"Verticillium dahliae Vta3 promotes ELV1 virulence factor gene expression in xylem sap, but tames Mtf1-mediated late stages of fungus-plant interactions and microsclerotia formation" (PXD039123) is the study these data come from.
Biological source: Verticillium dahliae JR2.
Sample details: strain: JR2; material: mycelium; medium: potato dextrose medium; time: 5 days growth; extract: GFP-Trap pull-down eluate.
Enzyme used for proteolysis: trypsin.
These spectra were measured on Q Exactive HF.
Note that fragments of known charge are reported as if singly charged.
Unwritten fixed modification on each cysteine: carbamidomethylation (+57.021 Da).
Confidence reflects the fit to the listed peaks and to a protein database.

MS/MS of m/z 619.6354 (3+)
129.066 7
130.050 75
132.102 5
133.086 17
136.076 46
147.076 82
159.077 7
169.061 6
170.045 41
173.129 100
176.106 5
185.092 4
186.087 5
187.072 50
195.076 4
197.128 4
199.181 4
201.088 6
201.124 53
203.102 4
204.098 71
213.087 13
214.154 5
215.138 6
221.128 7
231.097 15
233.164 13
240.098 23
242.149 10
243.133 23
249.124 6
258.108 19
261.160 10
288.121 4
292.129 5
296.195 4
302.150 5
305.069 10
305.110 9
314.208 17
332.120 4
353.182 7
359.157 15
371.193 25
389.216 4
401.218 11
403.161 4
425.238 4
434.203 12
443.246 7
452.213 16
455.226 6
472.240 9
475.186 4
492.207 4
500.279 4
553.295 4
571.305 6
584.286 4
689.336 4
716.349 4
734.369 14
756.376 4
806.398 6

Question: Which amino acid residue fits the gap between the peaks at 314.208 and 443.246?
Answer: The spacing comes out at 129.038. That corresponds to glutamate (E), residue mass 129.043.

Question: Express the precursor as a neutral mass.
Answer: (m/z − 1.00728) × 3 = 1855.884 Da.

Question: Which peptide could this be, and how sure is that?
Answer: SLLEQYAETEQLFTGQ (confident)

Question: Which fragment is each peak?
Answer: {"y(1)-H2O": 129.07, "y(1)-NH3": 130.05, "Imm-Y": 136.08, "y(1)": 147.08, "int. TG": 159.08, "a(2)": 173.13, "y(2)-H2O": 186.09, "y(2)-NH3": 187.07, "int. AE": 201.09, "b(2)": 201.12, "int. ET-CO": 203.10, "y(2)": 204.10, "int. ET-H2O": 213.09, "int. QL-CO": 214.15, "int. LE-CO": 215.14, "int. FT-CO": 221.13, "int. ET": 231.10, "int. LF-CO": 233.16, "int. EQ-H2O": 240.10, "int. QL": 242.15, "int. LE": 243.13, "int. FT": 249.12, "int. EQ": 258.11, "int. LF": 261.16, "y(3)-NH3": 288.12, "int. QY": 292.13, "b(3)-H2O": 296.20, "b(3)": 314.21, "int. LEQ-H2O": 353.18, "int. TEQ": 359.16, "int. LEQ": 371.19, "int. QLF": 389.22, "b(4)-H2O": 425.24, "y(4)-H2O": 434.20, "b(4)": 443.25, "y(4)": 452.21, "int. TEQL": 472.24, "int. EQYA": 492.21, "b(5)-H2O": 553.30, "b(5)": 571.31, "b(6)": 734.37}

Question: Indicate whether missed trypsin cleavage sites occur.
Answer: There are none.

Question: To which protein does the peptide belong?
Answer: Biotin carboxylase (BJF96_g3229, A0AA44WMY0), residues 928 to 943; it is shared, with other genes numbering 1.

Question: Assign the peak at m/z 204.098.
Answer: For m/z 204.098, the assignment is y(2): the last 2 residues (GQ), charge 1+.